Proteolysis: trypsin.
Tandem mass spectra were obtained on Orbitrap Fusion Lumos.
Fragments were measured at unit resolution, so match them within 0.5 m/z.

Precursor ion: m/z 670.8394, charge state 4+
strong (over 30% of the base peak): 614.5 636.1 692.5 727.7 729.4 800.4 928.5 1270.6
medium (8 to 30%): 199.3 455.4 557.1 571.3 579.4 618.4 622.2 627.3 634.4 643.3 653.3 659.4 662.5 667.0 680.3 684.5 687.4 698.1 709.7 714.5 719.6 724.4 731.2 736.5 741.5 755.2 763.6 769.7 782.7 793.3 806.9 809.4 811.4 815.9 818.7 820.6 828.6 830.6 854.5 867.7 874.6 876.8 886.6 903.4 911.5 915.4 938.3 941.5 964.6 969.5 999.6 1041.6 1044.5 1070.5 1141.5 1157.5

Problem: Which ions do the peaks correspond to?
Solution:
614.5,y4
729.4,y5
800.4,y6
928.5,y7
1041.6,y8
455.4,b4
627.3,b6
941.5,b8
1070.5,b9
1141.5,b10
571.3,b10^2
1270.6,b11
636.1,b11^2
692.5,b12^2
727.7,b13^2
763.6,b14^2
820.6,b15^2
876.8,b16^2
911.5,y7-NH3
199.3,a2

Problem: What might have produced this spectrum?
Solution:
1) LLNNGDKWEAEIAANIQADYLYR - 0.99

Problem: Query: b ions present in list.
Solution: b4, b6, b8, b9, b10, b11, b12, b13, b14, b15 and b16.